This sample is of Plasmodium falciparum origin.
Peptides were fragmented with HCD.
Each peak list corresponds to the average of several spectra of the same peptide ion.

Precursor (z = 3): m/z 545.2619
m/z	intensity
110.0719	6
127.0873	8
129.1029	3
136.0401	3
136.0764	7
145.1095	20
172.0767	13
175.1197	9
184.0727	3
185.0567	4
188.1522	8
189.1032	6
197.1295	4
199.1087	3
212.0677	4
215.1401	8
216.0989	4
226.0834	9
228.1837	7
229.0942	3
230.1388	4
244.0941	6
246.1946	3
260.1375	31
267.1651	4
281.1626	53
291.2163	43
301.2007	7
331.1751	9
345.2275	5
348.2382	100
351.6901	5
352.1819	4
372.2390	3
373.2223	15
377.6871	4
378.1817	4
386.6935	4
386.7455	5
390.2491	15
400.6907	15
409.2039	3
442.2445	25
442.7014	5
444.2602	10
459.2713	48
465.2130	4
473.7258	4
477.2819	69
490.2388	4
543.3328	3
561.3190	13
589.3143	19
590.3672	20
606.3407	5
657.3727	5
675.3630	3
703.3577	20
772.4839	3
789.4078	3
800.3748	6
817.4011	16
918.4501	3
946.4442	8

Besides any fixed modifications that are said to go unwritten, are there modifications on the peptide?
Yes - an iTRAQ 4-plex tag on the N-terminus, phosphorylation on S3 and an iTRAQ 4-plex tag on K11.

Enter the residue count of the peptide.
A total of 11 residues.

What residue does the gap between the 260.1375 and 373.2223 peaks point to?
They sit 113.0848 apart, and that matches leucine or isoleucine (L/I) (residue mass 113.0841).

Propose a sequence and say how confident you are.
1. [iTRAQ4plex]-DLS[Phospho]FNNEIEGK[iTRAQ4plex] - 99%

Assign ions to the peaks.
291.2163 (y1+), 348.2382 (y2+), 477.2819 (y3+), 590.3672 (y4+), 260.1375 (b1+), 373.2223 (b2+), 459.2713 (y3-H2O+), 230.1388 (y3-H2O++), 442.2445 (b3-H3PO4+), 589.3143 (b4-H3PO4+), 703.3577 (b5-H3PO4+), 817.4011 (b6-H3PO4+), 946.4442 (b7-H3PO4+), 345.2275 (a2+), 216.0989 (int. NE-CO), 226.0834 (int. NE-H2O), 229.0942 (int. NN), 244.0941 (int. NE), 145.1095 (intact tag)